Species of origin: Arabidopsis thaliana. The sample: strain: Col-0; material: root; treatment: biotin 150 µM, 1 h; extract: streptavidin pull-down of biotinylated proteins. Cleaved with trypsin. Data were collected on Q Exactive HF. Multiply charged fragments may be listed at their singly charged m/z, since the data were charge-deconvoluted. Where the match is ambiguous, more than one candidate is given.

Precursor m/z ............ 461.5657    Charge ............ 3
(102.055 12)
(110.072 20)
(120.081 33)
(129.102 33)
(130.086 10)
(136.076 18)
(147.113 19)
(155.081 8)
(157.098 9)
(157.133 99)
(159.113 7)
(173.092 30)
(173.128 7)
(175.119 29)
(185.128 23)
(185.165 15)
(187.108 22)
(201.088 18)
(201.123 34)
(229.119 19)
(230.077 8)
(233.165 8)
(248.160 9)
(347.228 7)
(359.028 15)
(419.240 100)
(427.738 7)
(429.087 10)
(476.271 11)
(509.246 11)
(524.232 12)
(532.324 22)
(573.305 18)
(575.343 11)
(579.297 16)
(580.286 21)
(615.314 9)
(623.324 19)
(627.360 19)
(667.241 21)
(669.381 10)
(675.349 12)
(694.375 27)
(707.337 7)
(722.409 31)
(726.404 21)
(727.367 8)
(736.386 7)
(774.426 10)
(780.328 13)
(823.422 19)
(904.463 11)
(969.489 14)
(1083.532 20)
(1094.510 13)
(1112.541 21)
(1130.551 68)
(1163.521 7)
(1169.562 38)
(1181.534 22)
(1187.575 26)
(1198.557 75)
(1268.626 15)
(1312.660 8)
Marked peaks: 175.119: y1 | 419.240: y3 | 532.324: y4 | 669.381: y5 | 726.404: y6 | 427.738: y7²⁺ | 969.489: y8 | 1083.532: y9 | 1198.557: y10 | 185.128: b2 | 1181.534: y10-NH3 | 157.133: a2 | 110.072: immonium H | 120.081: immonium F
Peptide call: ALDNDQGHIPFR - 0.99
Molecular formula: C60H91N19O19
Bonds covered: 9 of 11
Measured neutral mass: 1381.675 Da